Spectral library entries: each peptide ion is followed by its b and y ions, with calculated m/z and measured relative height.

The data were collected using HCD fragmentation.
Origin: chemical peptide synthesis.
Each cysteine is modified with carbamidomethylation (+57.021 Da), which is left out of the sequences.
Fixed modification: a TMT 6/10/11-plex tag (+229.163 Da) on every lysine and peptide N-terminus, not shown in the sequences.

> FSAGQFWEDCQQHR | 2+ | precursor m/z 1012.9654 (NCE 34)
175.119 67 y1
312.178 13 y2
377.239 57 b1
440.236 9 y3
464.271 43 b2
535.308 29 b3
568.295 7 y4
592.329 21 b4
720.388 43 b5
728.326 100 y5
824.850 4 y13(2+)
843.353 29 y6
867.456 31 b6
925.910 7 b13(2+)
1053.536 13 b7
1158.474 17 y8
1182.578 13 b8
1297.605 42 b9
1305.543 16 y9
1433.602 5 y10
1457.636 3 b10
1490.623 20 y11
1561.660 7 y12
1648.692 16 y13
1713.753 5 b12
1850.812 6 b13

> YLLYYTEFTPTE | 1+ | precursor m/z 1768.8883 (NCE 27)
346.161 2 y3
393.234 3 b1
506.318 5 b2
619.402 15 b3
782.465 23 b4
945.528 26 b5
1046.576 17 b6
1175.619 36 b7
1322.687 50 b8
1423.735 100 b9
1621.835 5 b11

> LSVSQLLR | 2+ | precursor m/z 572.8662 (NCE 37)
175.119 67 y1
288.203 5 y2
343.254 23 b1
401.287 5 y3
430.286 18 b2
529.355 34 b3
616.387 39 b4
715.446 14 y6
744.445 100 b5
802.478 71 y7
857.529 64 b6
970.613 27 b7

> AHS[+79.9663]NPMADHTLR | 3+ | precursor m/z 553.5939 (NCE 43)
175.119 45 y1
219.637 21 b2(2+)
263.658 9 y4(2+)
288.203 10 y2
301.207 41 b1
303.136 3 b3(2+)
321.172 3 y5(2+)
356.690 2 y6(2+)
360.157 15 b4(2+)
389.251 19 y3
408.684 8 b5(2+)
422.211 4 y7(2+)
438.266 28 b2
470.737 6 y8(2+)
526.310 100 y4
641.337 20 y5
712.374 57 y6
719.307 1 b4
843.414 22 y7
940.467 14 y8

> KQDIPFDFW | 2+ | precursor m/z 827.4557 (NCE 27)
205.097 4 y1
352.166 4 y2
472.302 18 b4(2+)
520.829 3 b5(2+)
587.428 2 b1
594.363 10 b6(2+)
651.877 100 b7(2+)
711.314 16 y5
725.411 39 b8(2+)
824.398 9 y6
830.514 20 b3
943.598 16 b4
1187.719 1 b6
1302.746 2 b7

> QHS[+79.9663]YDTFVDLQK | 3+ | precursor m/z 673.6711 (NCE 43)
120.081 52 immonium F
248.147 17 b2(2+)
331.647 20 b3(2+)
358.229 42 b1
376.276 100 y1
416.260 1 y5(2+)
470.692 50 b5(2+)
495.288 29 b2
504.334 65 y2
521.216 9 b6(2+)
617.418 36 y3
732.445 47 y4
831.514 14 y5
978.582 3 y6

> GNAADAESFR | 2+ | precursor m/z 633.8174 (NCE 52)
175.119 100 y1
287.192 27 b1
322.187 14 y2
401.235 43 b2
409.219 30 y3
472.272 50 b3
538.262 2 y4
543.309 18 b4
609.299 27 y5
658.336 76 b5
724.326 2 y6
729.373 10 b6
795.363 1 y7
858.415 3 b7

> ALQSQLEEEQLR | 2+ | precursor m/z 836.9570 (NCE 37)
175.119 61 y1
288.203 11 y2
301.207 100 b1
414.291 57 b2
416.262 37 y3
542.350 53 b3
545.304 38 y4
629.382 23 b4
674.347 36 y5
757.441 62 b5
803.389 15 y6
870.525 33 b6
916.473 19 y7
999.567 36 b7
1044.532 12 y8
1128.610 23 b8
1131.564 49 y9
1257.652 22 b9
1259.623 36 y10
1372.707 41 y11
1385.711 11 b10

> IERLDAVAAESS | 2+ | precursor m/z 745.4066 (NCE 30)
106.050 5 y1
193.082 17 y2
322.124 4 y3
343.254 5 b1
393.162 3 y4
464.199 3 y5
464.277 11 b6(2+)
472.297 4 b2
513.811 17 b7(2+)
549.329 35 b8(2+)
584.848 46 b9(2+)
628.398 2 b3
634.304 2 y7
649.369 100 b10(2+)
692.885 46 b11(2+)
856.509 9 b5
927.546 4 b6
1018.516 2 y10
1026.615 6 b7
1097.652 8 b8
1147.559 2 y11
1168.689 6 b9
1297.731 4 b10

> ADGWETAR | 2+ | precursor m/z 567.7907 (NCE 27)
175.119 64 y1
246.156 5 y2
301.207 16 b1
347.204 58 y3
416.234 100 b2
659.335 14 b4
719.347 85 y6
788.378 62 b5
834.374 15 y7
889.425 18 b6
960.462 30 b7

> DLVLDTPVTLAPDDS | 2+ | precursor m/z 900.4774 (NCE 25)
336.104 2 y3
433.157 100 y4
504.194 34 y5
557.350 5 b3
617.278 2 y6
670.434 4 b4
718.325 3 y7
785.461 13 b5
886.508 27 b6
914.447 2 y9
1082.630 10 b8
1183.677 7 b9
1296.761 12 b10
1367.798 33 b11

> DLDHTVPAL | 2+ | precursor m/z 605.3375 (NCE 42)
132.102 3 y1
203.139 13 y2
300.192 40 y3
345.197 20 b1
355.687 53 b4(2+)
399.260 1 y4
406.211 21 b5(2+)
433.243 7 y8(2+)
455.745 1 b6(2+)
458.281 14 b2
573.308 100 b3
710.367 20 b4
811.415 9 b5
865.478 1 y8
910.483 1 b6

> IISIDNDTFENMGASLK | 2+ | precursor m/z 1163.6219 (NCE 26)
343.254 59 b1
376.276 70 y1
456.338 56 b2
489.360 12 y2
543.370 31 b3
576.392 34 y3
647.429 12 y4
656.454 26 b4
704.450 26 y5
771.481 100 b5
835.491 24 y6
885.524 14 b6
949.534 36 y7
992.498 11 y16(2+)
1000.551 53 b7
1078.576 15 y8
1101.599 16 b8
1225.645 10 y9
1248.667 11 b9
1326.693 34 y10
1377.710 15 b10
1555.762 29 y12
1670.789 11 y13